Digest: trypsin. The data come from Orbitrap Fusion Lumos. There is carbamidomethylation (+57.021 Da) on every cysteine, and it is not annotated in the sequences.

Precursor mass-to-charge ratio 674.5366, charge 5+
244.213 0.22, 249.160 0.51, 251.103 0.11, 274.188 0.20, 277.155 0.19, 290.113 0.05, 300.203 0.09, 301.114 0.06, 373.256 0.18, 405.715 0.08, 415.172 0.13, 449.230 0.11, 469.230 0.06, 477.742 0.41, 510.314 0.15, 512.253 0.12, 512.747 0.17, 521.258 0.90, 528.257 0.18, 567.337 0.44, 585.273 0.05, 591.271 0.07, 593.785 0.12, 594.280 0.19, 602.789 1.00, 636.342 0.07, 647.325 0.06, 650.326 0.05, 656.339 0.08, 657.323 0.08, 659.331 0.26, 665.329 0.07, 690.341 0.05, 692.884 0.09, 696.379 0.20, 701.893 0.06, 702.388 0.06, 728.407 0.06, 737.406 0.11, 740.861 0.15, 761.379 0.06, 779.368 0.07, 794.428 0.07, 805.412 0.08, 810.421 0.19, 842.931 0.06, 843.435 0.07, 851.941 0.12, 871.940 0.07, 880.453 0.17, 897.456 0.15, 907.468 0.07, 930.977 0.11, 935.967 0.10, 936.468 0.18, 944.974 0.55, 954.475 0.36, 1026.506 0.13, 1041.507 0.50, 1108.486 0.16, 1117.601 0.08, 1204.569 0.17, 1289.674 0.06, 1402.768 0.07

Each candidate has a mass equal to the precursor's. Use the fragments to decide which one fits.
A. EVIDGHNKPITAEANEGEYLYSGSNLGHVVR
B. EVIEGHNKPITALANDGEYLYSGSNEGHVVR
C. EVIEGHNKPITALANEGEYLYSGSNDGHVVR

Choose B, EVIEGHNKPITALANDGEYLYSGSNEGHVVR.

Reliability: 0.99
Fragment assignments:
| m/z | ion |
|---|---|
| 249.160 | int(YL-CO) |
| 251.103 | int(YS) |
| 274.188 | y2 |
| 277.155 | int(YL) |
| 301.114 | int(AND) |
| 373.256 | y3 |
| 405.715 | y7++ |
| 449.230 | y8++ |
| 469.230 | y9-NH3++ |
| 477.742 | y9++ |
| 510.314 | y4 |
| 512.253 | y10-H2O++ |
| 512.747 | y10-NH3++ |
| 521.258 | y10++ |
| 567.337 | y5 |
| 593.785 | y11-H2O++ |
| 594.280 | y11-NH3++ |
| 602.789 | y11++ |
| 636.342 | b12-H2O++ |
| 650.326 | y12-H2O++ |
| 659.331 | y12++ |
| 665.329 | b6 |
| 692.884 | b13-H2O++ |
| 696.379 | y6 |
| 701.893 | b13++ |
| 702.388 | b13++ iso1 |
| 728.407 | b14-H2O++ |
| 737.406 | b14++ |
| 740.861 | y13++ |
| 779.368 | b7 |
| 794.428 | b15++ |
| 810.421 | y7 |
| 842.931 | b16-H2O++ |
| 843.435 | b16-NH3++ |
| 851.941 | b16++ |
| 871.940 | b17-NH3++ |
| 880.453 | b17++ |
| 897.456 | y8 |
| 907.468 | b8 |
| 935.967 | b18-H2O++ |
| 936.468 | y9-H2O |
| 944.974 | b18++ |
| 954.475 | y9 |
| 1026.506 | b19++ |
| 1041.507 | y10 |
| 1117.601 | b10 |
| 1204.569 | y11 |
| 1289.674 | b12 |
| 1402.768 | b13 |